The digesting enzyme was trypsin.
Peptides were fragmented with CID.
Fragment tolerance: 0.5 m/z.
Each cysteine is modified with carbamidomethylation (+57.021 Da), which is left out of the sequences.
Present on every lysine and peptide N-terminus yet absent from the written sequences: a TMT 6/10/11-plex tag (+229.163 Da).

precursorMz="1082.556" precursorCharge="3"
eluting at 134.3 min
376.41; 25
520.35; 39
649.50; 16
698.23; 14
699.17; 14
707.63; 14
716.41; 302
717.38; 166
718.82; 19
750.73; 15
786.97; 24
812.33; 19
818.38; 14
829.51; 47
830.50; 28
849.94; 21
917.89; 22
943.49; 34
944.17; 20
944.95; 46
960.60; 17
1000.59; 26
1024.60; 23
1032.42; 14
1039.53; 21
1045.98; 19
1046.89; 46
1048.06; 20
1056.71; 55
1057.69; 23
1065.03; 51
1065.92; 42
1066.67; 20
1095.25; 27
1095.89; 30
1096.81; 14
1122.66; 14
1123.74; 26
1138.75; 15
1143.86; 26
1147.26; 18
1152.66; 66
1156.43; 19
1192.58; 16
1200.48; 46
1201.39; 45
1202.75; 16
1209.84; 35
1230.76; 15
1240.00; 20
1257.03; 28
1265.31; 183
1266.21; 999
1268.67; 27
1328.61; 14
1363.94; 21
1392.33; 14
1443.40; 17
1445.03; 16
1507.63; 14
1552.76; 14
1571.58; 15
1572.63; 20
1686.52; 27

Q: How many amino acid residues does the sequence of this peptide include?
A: 25 residues long.

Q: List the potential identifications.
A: QPNENGMSIQNENFEEVINLPVGSK, probability 99%

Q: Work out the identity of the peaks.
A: 376.41 [y1]; 520.35 [y3]; 716.41 [y5]; 717.38 [y5 M+1]; 829.51 [y6]; 830.50 [y6 M+1]; 943.49 [y7]; 1000.59 [b7]; 1039.53 [y8-NH3]; 1056.71 [y8]; 1057.69 [y8 M+1]; 1123.74 [y18 2+]; 1200.48 [b9]; 1265.31 [b20 2+]; 1363.94 [b22 2+]

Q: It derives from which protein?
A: Ensconsin (Map7, O88735, Mus musculus), residues 661 to 685.

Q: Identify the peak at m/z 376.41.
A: Peak m/z 376.41 -> y1: the last residue (K), charge 1+.

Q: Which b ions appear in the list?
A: b7, b9, b20 and b22.

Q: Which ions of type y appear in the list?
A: y1, y3, y5, y6, y7, y8 and y18.